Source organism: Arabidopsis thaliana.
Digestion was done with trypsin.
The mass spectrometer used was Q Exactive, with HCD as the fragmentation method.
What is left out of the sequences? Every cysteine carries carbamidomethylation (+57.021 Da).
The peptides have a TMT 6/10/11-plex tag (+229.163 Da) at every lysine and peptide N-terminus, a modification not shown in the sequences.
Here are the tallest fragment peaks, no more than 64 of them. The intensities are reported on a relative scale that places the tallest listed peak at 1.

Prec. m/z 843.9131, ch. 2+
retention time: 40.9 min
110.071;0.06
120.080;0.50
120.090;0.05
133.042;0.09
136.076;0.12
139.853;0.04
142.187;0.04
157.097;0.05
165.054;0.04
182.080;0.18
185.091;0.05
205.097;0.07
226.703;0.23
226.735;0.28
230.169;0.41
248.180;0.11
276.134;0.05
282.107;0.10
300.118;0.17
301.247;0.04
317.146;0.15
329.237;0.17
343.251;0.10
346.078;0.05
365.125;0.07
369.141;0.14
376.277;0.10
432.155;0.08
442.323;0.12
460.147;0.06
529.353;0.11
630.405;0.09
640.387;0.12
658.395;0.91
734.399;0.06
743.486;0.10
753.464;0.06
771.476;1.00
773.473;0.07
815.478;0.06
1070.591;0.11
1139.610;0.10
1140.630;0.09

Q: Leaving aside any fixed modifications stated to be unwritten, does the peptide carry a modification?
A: None.

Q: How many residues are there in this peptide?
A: A total of 13 residues.

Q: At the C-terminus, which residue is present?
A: Tyrosine [Y].

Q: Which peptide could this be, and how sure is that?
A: VISELPSDCFGAY
Probability: 99%
Next best: -

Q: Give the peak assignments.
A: 120.080 immonium F, 133.042 immonium C(cam), 136.076 immonium Y, 157.097 int. PS-CO, 182.080 y(1), 185.091 int. PS, 205.097 int. FG, 230.169 tag ion, 276.134 int. FGA, 282.107 int. PSD-H2O, 300.118 int. PSD, 301.247 a(1), 329.237 b(1), 365.125 int. CFG, 442.323 b(2), 460.147 int. PSDC, 529.353 b(3), 630.405 a(4), 640.387 b(4)-H2O, 658.395 b(4), 743.486 a(5), 753.464 b(5)-H2O, 771.476 b(5), 1070.591 b(8)

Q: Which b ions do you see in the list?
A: b1, b2, b3, b4, b5 and b8.